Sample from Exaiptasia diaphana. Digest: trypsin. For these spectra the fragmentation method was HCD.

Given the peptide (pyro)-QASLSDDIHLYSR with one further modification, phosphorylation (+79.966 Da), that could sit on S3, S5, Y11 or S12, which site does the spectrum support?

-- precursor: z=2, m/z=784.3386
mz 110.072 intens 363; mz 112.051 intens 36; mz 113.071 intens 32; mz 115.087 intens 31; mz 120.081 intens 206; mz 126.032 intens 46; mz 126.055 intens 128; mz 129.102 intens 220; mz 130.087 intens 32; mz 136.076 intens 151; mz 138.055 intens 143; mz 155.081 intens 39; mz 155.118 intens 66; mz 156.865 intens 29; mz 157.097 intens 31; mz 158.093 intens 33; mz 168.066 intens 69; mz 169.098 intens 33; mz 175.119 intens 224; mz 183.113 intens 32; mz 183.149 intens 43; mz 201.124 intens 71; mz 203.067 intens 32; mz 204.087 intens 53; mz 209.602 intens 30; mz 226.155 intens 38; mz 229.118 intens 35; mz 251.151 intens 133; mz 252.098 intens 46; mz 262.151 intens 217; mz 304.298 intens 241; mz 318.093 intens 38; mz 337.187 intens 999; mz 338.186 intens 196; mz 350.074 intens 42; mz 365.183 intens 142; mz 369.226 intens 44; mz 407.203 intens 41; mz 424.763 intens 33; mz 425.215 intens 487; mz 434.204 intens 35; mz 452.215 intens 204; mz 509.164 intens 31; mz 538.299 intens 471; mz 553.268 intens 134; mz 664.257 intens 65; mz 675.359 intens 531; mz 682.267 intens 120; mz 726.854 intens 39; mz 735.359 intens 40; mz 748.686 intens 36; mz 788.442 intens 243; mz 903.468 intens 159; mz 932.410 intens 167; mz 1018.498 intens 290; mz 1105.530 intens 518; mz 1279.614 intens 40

The fragment evidence, b3 at 350.074, y9 2+ at 553.268 and y9 at 1105.530, agrees with S3 but not with S5. Localization to S3 is in line with y3 at 425.215, y5 at 675.359 and y9 at 1105.530; localization to Y11 is not. Modification at S3 explains y3 at 425.215, y5 at 675.359 and y9 at 1105.530; modification at S12 does not. (pyro)-QAS(ph)LSDDIHLYSR, modified at S3.

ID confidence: 0.90
Ions assigned: Imm-H = 110.072, Imm-Y = 136.076, a2 = 155.081, y1-NH3 = 158.093, y1 = 175.119, int(LS-H2O) = 183.113, int(LS) = 201.124, int(SD) = 203.067, int(DI) = 229.118, int(IH) = 251.151, b3-H3PO4 = 252.098, y2 = 262.151, int(SDD) = 318.093, b3 = 350.074, b4-H3PO4 = 365.183, y3-H2O = 407.203, y3 = 425.215, b5-H3PO4 = 452.215, y4 = 538.299, y9 2+ = 553.268, y5 = 675.359, b7-H3PO4 = 682.267, parent-H3PO4 2+ = 735.359, y6 = 788.442, y7 = 903.468, b9-H3PO4 = 932.410, y8 = 1018.498, y9 = 1105.530